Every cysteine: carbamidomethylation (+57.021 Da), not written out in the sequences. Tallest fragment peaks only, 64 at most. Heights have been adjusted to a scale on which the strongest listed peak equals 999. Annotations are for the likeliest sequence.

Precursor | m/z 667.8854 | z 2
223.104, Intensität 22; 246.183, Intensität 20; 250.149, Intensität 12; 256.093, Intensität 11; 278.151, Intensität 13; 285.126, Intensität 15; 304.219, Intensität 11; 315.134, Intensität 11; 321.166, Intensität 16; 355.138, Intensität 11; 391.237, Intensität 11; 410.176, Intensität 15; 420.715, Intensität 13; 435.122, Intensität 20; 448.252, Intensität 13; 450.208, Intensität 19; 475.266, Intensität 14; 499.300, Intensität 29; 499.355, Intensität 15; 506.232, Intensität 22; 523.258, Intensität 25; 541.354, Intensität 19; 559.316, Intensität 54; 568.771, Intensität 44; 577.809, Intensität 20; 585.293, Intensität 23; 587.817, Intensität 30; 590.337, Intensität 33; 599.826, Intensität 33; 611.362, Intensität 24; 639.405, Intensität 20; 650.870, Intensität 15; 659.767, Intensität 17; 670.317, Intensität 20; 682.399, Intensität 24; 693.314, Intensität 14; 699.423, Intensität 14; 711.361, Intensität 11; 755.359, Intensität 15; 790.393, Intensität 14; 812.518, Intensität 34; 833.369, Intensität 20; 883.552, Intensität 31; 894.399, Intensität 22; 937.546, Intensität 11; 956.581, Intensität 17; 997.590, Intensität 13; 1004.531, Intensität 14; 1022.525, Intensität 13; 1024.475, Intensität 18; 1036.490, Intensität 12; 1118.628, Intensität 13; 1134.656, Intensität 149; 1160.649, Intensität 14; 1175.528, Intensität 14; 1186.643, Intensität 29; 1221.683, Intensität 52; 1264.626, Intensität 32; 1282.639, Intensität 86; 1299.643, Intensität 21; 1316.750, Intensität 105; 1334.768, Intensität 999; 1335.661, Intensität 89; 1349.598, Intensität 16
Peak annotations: [(541.354, "y4"), (699.423, "y6"), (812.518, "y7"), (883.552, "y8"), (997.590, "y9"), (499.300, "y9(2+)"), (1134.656, "y10"), (1221.683, "y11"), (523.258, "b5"), (1160.649, "b11"), (611.362, "y5-NH3"), (682.399, "y6-NH3"), (559.316, "y10-NH3(2+)"), (506.232, "b5-NH3"), (1334.768, "parent")]
Top candidate: LSHNAIASLRPR
Match probability: 99%
Modified residues: none | Theoretical neutral mass: 1333.7579 Da | From protein: Insulin-like growth factor-binding protein complex acid labile subunit (IGFALS, P35858)

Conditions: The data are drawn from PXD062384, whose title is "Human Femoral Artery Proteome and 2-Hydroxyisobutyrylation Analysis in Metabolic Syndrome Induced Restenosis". This one is from Homo sapiens. The digesting enzyme was trypsin. Run on timsTOF Pro. These are deconvoluted peaks, so an ion of higher charge, the precursor included, can appear at its 1+ m/z.